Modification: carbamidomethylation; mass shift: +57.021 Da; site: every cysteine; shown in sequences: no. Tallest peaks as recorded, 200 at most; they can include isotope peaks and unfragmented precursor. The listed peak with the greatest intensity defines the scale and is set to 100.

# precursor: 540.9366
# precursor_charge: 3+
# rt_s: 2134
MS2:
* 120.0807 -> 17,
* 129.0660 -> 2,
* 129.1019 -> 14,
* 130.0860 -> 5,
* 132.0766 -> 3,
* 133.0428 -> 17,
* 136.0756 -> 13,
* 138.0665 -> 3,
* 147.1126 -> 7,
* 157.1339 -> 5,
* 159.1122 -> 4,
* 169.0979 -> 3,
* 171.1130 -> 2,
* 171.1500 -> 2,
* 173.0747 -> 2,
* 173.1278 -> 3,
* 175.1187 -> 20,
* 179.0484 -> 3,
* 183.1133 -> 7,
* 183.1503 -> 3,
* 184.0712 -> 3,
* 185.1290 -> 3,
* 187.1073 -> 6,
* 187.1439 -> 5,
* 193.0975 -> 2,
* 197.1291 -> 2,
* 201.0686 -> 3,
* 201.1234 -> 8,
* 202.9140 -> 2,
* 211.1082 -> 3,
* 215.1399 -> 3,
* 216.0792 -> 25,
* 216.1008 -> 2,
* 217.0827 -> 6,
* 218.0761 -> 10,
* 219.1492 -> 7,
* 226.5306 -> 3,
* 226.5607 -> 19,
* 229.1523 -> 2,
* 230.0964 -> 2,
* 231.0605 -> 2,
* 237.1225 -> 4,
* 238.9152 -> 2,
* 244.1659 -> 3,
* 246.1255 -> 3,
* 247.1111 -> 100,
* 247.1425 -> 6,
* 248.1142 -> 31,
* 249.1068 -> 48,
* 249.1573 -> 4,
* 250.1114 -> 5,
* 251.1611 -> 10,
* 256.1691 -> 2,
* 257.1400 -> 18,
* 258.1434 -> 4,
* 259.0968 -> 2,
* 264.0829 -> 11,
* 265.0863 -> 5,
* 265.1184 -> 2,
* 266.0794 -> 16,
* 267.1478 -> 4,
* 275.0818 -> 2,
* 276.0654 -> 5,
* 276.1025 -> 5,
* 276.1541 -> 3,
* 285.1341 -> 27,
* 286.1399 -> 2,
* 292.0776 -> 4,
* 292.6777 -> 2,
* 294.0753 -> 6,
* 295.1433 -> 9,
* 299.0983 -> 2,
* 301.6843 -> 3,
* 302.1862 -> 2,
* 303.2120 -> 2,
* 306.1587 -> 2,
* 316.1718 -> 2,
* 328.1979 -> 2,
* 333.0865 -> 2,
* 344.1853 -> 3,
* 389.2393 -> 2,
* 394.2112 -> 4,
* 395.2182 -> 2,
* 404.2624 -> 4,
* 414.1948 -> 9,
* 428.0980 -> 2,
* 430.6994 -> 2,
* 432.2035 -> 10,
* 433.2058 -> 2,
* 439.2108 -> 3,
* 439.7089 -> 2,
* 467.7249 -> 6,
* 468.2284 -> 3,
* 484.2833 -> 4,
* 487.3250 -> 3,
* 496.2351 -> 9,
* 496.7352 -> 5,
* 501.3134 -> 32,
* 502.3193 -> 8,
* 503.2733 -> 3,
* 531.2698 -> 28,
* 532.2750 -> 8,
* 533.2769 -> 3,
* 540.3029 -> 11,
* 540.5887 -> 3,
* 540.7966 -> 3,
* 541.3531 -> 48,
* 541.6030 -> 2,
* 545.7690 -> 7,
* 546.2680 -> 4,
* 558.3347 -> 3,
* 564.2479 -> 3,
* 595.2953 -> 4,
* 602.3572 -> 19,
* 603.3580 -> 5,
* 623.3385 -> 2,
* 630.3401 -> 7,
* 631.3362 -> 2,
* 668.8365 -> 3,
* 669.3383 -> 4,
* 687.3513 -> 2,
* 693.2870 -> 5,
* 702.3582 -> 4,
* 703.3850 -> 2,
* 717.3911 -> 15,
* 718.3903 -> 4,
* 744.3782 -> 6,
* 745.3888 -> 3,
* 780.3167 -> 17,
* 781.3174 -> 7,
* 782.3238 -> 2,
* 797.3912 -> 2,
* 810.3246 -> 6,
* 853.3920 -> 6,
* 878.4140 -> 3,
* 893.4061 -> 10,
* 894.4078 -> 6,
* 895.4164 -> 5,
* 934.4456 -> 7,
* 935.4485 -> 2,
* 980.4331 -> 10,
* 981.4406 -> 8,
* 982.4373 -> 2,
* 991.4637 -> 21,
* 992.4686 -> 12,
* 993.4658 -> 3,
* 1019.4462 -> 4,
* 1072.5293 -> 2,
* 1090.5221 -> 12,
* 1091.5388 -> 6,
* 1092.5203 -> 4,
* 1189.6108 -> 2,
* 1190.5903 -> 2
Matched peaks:
m/z 175.1187: y1 +R
m/z 303.2120: y2 +K
m/z 404.2624: y3 +T
m/z 501.3134: y4 +P
m/z 251.1611: y4(2+)
m/z 602.3572: y5 +T
m/z 301.6843: y5(2+)
m/z 717.3911: y6 +D
m/z 439.2108: y7(2+) +C
m/z 934.4456: y8 +G
m/z 467.7249: y8(2+)
m/z 991.4637: y9 +G
m/z 496.2351: y9(2+)
m/z 1090.5221: y10 +V
m/z 545.7690: y10(2+)
m/z 1189.6108: y11 +V
m/z 595.2953: y11(2+)
m/z 668.8365: y12(2+) +F
m/z 285.1341: b2 +HF
m/z 432.2035: b3 +F
m/z 531.2698: b4 +V
m/z 630.3401: b5 +V
m/z 687.3513: b6 +G
m/z 344.1853: b6(2+)
m/z 744.3782: b7 +G
m/z 1019.4462: b9 +CD
m/z 484.2833: y4-NH3
m/z 292.6777: y5-H2O(2+)
m/z 430.6994: y7-NH3(2+)
m/z 1072.5293: y10-H2O
m/z 414.1948: b3-H2O
m/z 257.1400: a2
m/z 503.2733: a4
m/z 275.0818: internal GGC
m/z 333.0865: internal GCD
m/z 394.2112: internal FFV
m/z 120.0807: F immonium
m/z 133.0428: C(cam) immonium
m/z 258.1434: a2+i
m/z 286.1399: b2+i
m/z 395.2182: internal FFV+i
m/z 433.2058: b3+i
m/z 439.7089: y7(2+)+i
m/z 468.2284: y8(2+)+i
m/z 496.7352: y9(2+)+i
m/z 502.3193: y4+i
m/z 532.2750: b4+i
m/z 533.2769: b4+2i
m/z 546.2680: y10(2+)+i
m/z 603.3580: y5+i
m/z 669.3383: y12(2+)+i
m/z 718.3903: y6+i
m/z 935.4485: y8+i
m/z 992.4686: y9+i
m/z 993.4658: y9+2i
ID: HFFVVGGCDTPTKR
P(correct): 99%
Calculated monoisotopic mass: 1619.7878 Da | Precursor mass error: +0.1 ppm | Intensity explained: 38% | Cleavages seen: 12 of 13 | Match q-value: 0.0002 | Source protein: Hydroxylamine reductase (hcp, A0ABX5QUP9) | Position in protein: 277-290 | Species: Fervidobacterium changbaicum | Precursor neutral mass: 1619.788 Da

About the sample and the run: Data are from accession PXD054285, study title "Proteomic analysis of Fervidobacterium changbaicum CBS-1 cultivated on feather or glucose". The sample was obtained from Fervidobacterium changbaicum. Recorded for this sample: strain: CBS-1; genome: CP026721. Proteins were subjected to digestion with trypsin. Spectrometer: Orbitrap Exploris 480.